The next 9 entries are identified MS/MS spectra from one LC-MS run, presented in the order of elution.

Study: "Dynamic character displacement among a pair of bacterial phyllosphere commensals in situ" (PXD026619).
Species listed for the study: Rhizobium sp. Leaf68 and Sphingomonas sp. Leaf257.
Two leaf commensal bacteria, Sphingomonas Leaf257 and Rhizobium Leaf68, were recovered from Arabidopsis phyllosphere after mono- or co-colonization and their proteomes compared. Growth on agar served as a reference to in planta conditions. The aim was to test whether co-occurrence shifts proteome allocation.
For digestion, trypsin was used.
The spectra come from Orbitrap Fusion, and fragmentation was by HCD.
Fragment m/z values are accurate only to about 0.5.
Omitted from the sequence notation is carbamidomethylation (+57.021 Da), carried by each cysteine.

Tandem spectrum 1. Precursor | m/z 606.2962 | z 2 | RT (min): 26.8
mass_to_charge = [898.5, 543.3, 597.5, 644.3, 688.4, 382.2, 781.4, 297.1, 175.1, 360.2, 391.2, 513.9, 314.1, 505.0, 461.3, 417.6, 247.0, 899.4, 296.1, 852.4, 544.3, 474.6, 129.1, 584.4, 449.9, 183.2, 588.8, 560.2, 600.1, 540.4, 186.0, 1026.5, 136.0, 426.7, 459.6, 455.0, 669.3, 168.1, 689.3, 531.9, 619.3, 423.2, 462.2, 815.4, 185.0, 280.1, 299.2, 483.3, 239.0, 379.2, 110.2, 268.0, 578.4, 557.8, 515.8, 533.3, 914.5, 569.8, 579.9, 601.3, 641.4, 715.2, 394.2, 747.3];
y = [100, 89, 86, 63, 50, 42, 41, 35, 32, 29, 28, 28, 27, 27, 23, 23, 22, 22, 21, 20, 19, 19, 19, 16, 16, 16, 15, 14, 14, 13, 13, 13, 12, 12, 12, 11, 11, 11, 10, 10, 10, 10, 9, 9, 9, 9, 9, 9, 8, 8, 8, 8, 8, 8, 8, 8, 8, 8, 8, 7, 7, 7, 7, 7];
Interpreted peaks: 175.1 y1, 247.0 b2, 360.2 b3, 382.2 y7-H2O^2+, 391.2 y7^2+, 426.7 y8^2+, 483.3 y9^2+, 543.3 y5, 544.3 y5 isotope, 597.5 prec-H2O^2+, 641.4 a6, 644.3 y6, 669.3 b6, 781.4 y7, 852.4 y8
Putative peptide: MDIAHTPAAER, probability 99%
PTMs: none; Calculated mass: 1210.5765 Da; Precursor mass error: +1.1 ppm; Intensity explained: 40%; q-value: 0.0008

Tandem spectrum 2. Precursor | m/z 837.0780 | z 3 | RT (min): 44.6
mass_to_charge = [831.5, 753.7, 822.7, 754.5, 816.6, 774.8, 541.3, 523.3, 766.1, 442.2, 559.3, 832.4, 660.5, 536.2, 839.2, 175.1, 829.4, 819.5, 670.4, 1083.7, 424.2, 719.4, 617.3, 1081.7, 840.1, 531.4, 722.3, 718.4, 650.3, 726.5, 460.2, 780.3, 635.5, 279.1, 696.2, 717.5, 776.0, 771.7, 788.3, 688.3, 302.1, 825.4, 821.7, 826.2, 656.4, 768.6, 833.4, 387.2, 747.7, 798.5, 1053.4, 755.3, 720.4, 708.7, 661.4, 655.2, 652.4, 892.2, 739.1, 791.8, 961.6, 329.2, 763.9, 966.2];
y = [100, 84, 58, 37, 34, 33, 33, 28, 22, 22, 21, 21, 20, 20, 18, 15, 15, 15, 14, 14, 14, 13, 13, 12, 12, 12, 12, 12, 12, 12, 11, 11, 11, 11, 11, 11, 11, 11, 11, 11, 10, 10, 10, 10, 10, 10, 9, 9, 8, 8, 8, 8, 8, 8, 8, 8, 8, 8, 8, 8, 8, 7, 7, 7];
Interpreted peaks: 175.1 y1, 442.2 y4-NH3, 650.3 y16^3+, 660.5 y11^2+, 717.5 y12^2+ or b14^2+, 719.4 y6, 766.1 y13^2+ or b15-H2O^2+, 774.8 b15^2+, 839.2 y14^2+ or b16^2+, 961.6 y8
Putative peptide: TAGTGSSNRFPNSRDELPYNVAR, probability 90%
PTMs: none; Calculated mass: 2508.2106 Da; Precursor mass error: +0.6 ppm; Intensity explained: 16%; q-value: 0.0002

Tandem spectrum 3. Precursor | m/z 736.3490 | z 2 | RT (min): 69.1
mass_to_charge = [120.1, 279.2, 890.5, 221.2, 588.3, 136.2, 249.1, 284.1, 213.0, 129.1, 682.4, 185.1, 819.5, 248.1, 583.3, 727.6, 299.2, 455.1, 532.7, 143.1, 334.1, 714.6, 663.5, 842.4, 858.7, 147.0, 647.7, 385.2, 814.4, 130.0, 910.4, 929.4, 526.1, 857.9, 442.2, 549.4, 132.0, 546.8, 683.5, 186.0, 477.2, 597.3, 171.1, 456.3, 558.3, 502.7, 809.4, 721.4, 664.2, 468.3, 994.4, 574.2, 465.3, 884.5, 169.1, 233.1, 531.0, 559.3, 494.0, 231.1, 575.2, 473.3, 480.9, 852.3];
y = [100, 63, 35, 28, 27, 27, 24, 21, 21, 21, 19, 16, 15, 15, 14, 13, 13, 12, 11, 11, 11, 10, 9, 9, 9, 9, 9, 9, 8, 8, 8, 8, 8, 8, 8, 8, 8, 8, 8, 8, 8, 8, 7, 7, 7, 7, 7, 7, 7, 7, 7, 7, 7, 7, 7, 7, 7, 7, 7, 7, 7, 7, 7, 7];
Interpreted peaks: 120.1 imm(F), 132.0 y1, 136.2 imm(Y), 185.1 a2, 213.0 b2, 279.2 y2, 284.1 b3, 455.1 b5, 583.3 b6, 682.4 b7, 683.5 b7 isotope, 727.6 prec-H2O^2+, 814.4 a8, 842.4 b8, 929.4 b9
Putative peptide: DPAGNKVCSYTFI, probability 99%
PTMs: only the fixed ones; Calculated mass: 1470.6813 Da; Precursor mass error: +1.4 ppm; Intensity explained: 41%; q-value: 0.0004

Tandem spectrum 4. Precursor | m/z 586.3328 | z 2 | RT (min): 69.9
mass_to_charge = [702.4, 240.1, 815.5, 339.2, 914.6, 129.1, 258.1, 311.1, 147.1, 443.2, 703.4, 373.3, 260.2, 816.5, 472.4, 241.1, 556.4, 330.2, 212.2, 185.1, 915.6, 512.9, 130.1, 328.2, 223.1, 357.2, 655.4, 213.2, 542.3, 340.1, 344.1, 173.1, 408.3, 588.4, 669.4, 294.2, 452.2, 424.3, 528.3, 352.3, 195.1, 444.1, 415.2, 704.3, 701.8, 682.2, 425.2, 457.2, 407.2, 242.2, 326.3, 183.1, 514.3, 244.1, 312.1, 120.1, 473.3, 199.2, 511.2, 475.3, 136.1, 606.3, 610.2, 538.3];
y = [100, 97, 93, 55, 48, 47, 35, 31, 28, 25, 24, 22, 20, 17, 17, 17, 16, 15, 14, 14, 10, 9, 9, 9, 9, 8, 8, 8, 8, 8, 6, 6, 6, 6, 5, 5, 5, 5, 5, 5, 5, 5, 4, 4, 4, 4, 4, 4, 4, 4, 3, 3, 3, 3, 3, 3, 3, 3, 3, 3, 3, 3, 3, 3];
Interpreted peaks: 129.1 y1-H2O, 147.1 y1, 240.1 b2-H2O, 258.1 b2, 260.2 y2, 294.2 y5^2+, 339.2 b3-H2O, 357.2 b3, 373.3 y3, 408.3 y7^2+, 452.2 b4-H2O, 472.4 y4, 473.3 y4 isotope, 512.9 y9-H2O^2+, 702.4 y6, 703.4 y6 isotope, 815.5 y7, 816.5 y7 isotope, 914.6 y8, 915.6 y8 isotope
Putative peptide: EQVIDDVLLK, probability 99%
PTMs: none; Calculated mass: 1170.6496 Da; Precursor mass error: +1.2 ppm; Intensity explained: 68%; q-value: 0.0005

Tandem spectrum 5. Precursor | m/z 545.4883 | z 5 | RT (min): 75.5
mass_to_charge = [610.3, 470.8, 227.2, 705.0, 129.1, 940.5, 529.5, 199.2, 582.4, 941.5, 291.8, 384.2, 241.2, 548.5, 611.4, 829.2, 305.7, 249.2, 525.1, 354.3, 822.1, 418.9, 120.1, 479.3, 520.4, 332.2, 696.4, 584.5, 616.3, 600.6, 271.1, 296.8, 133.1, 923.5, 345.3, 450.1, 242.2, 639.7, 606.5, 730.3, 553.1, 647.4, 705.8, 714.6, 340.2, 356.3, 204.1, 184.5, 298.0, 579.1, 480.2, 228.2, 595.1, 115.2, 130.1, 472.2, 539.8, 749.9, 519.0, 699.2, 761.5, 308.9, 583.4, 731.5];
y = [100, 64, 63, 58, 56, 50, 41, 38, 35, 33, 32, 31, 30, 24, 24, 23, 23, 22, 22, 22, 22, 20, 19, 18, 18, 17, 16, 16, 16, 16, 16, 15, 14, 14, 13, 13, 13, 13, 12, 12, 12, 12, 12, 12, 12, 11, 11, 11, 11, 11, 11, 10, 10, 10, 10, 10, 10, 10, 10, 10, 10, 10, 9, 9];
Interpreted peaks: 115.2 b2, 120.1 imm(F), 129.1 y1-H2O, 204.1 y2, 241.2 b5^2+, 271.1 b3, 305.7 b6^2+, 308.9 y6^2+, 332.2 y4, 354.3 b7^2+, 384.2 b4, 418.9 b8^2+, 470.8 y9^2+, 479.3 y5, 584.5 y11^2+, 610.3 b6, 611.4 b6 isotope, 616.3 y6, 714.6 y13^2+, 730.3 y7, 749.9 y14^2+, 829.2 y16^2+, 923.5 y9-NH3, 940.5 y9, 941.5 y9 isotope
Putative peptide: GGRLPEPEACGTAFLKVPLNHFGAGK, probability 99%
PTMs: only the fixed ones; Calculated mass: 2722.4013 Da; Precursor mass error: +1.4 ppm; Intensity explained: 48%; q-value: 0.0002

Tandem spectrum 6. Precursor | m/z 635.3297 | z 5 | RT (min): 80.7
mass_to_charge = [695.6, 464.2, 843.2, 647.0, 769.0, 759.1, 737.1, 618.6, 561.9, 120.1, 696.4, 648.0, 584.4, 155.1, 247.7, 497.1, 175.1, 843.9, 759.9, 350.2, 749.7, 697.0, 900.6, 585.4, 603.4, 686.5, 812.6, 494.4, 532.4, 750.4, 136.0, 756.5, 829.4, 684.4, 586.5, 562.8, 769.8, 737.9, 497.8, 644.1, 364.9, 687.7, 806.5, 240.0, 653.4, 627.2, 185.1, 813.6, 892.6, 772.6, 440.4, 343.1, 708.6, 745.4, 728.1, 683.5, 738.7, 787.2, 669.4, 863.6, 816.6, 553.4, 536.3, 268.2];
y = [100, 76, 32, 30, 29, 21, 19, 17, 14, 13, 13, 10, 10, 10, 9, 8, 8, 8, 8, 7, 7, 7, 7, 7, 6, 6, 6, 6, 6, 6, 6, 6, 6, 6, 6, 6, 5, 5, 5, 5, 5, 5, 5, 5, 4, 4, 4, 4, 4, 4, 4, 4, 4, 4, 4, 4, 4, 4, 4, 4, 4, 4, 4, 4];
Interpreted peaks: 120.1 imm(F), 136.0 imm(Y), 175.1 y1, 247.7 y3^2+, 350.2 b3, 536.3 b5, 561.9 y9^2+, 618.6 y10^2+, 647.0 b19^3+ or y11^2+, 695.6 y12^2+, 756.5 b7, 759.1 b14^2+, 769.0 y21^3+, 843.2 b16^2+, 892.6 b17^2+
Putative peptide: LVHGEGYLFGRGETPAVPGIELAAEDYRR, probability 99%
PTMs: none; Calculated mass: 3171.6101 Da; Precursor mass error: +0.6 ppm; Intensity explained: 45%; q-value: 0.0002

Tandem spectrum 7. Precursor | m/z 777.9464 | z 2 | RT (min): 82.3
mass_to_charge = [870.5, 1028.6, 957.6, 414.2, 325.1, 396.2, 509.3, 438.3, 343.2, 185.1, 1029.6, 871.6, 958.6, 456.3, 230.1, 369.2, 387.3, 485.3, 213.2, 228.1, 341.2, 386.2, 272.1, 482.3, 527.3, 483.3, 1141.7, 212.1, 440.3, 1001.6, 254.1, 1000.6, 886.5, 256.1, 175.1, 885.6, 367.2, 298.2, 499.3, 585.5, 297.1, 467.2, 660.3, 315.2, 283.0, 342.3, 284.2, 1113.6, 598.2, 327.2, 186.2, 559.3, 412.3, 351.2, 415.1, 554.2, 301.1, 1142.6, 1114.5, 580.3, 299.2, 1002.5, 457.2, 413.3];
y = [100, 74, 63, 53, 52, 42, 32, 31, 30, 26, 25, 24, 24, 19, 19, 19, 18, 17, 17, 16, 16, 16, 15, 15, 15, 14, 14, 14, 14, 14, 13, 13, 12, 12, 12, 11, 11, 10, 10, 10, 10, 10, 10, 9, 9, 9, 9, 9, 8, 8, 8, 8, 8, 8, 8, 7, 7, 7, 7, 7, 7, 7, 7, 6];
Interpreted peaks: 175.1 y1, 212.1 b3-H2O, 230.1 b3, 315.2 a4, 325.1 b4-H2O, 343.2 b4, 369.2 y3-H2O, 386.2 a5, 387.3 y3, 396.2 b5-H2O, 414.2 b5, 415.1 b5 isotope, 485.3 y4-NH3, 499.3 a6, 509.3 b6-H2O, 527.3 b6, 559.3 y5, 580.3 b7-H2O, 660.3 y6, 870.5 y8, 871.6 y8 isotope, 957.6 y9, 958.6 y9 isotope, 1028.6 y10, 1029.6 y10 isotope, 1141.7 y11, 1142.6 y11 isotope
Putative peptide: AASLAIASPITGDVIR, probability 99%
PTMs: none; Calculated mass: 1553.8777 Da; Precursor mass error: +0.3 ppm; Intensity explained: 63%; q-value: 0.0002

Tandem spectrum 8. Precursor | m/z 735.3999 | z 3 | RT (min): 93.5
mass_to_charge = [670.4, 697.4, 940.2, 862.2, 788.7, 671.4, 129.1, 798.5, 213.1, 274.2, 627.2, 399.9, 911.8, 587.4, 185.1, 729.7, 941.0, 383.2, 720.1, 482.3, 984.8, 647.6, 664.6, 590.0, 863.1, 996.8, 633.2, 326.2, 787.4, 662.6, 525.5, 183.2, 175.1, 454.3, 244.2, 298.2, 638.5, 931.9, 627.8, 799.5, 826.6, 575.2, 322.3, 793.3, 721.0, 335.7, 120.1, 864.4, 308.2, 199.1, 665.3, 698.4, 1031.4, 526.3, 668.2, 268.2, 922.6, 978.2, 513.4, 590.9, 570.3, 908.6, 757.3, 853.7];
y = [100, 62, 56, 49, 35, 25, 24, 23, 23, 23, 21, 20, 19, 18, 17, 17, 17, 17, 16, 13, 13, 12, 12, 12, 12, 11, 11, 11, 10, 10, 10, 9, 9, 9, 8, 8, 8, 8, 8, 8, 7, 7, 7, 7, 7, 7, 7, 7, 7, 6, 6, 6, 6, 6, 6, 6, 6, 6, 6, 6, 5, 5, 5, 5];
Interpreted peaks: 120.1 imm(F), 175.1 y1, 185.1 a2, 213.1 b2, 274.2 y2, 298.2 a3, 308.2 b3-H2O, 326.2 b3, 335.7 y6^2+, 383.2 b4, 399.9 y7^2+, 454.3 a5, 482.3 b5, 513.4 y9^2+, 570.3 y10^2+, 627.2 y11^2+ or y17^3+, 647.6 b12^2+, 662.6 y12^2+, 670.4 y6, 671.4 y6 isotope, 697.4 y19^3+, 720.1 y13^2+, 729.7 prec-H2O^3+, 788.7 y14^2+, 798.5 y7, 799.5 y7 isotope, 862.2 y15^2+, 911.8 y16^2+, 940.2 y17^2+, 996.8 y18^2+
Putative peptide: DPIGVFHDALNNIKPGIEVR, probability 99%
PTMs: none; Calculated mass: 2203.1750 Da; Precursor mass error: +1.3 ppm; Intensity explained: 68%; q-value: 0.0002

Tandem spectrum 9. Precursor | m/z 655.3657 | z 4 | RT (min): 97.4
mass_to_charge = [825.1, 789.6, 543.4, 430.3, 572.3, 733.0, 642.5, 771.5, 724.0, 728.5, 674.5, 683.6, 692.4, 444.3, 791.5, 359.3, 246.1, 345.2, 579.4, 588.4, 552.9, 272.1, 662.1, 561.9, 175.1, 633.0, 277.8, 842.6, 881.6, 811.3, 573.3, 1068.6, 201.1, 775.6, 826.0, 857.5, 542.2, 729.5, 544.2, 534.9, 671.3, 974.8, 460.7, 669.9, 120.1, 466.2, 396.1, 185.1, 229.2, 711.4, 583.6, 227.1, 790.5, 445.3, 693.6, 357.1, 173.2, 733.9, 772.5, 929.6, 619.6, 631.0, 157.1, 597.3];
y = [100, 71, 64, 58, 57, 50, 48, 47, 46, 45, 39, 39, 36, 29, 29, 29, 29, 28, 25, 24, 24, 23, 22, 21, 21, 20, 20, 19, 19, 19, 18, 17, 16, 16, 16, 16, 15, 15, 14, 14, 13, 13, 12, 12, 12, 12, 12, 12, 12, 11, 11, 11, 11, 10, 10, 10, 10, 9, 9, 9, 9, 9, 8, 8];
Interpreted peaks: 120.1 imm(F), 157.1 y1-H2O, 173.2 y3^2+, 175.1 y1, 246.1 y2, 345.2 y3, 444.3 y4, 445.3 y4 isotope, 534.9 b9^2+, 572.3 y5, 573.3 y5 isotope, 633.0 b11^2+, 671.3 y6, 674.5 b12-H2O^2+, 683.6 b12^2+, 724.0 b13-H2O^2+, 728.5 y7, 729.5 y7 isotope, 733.0 b13^2+, 789.6 b14^2+, 825.1 b15^2+, 857.5 y8, 881.6 b16^2+, 974.8 b18^2+, 1068.6 b9
Putative peptide: LFQDDGRHVPVTVLALEGVQVVAR, probability 99%
PTMs: none; Calculated mass: 2617.4340 Da; Precursor mass error: -0.1 ppm; Intensity explained: 49%; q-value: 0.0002